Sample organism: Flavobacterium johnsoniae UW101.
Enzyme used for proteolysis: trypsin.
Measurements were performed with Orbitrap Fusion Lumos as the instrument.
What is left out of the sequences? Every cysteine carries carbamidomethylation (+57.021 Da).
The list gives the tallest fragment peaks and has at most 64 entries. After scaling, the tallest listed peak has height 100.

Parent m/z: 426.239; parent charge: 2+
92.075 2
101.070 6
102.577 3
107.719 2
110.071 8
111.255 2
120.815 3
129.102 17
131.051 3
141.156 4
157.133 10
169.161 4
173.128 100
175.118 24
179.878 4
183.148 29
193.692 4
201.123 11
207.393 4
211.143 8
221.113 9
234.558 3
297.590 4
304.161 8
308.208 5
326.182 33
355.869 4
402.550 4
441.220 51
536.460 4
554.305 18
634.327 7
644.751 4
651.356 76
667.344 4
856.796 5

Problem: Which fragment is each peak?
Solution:
imm(H): 110.071
a2: 173.128
y1: 175.118
int(PI-28): 183.148
b2: 201.123
int(PI): 211.143
y2: 304.161
y5^2+: 326.182
y3: 441.220
y4: 554.305
y5-17: 634.327
y5: 651.356

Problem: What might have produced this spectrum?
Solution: TVPIHER
ID confidence: 99%

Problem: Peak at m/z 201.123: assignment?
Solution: The m/z 201.123 peak is b2, meaning the first 2 residues (TV), charge 1+.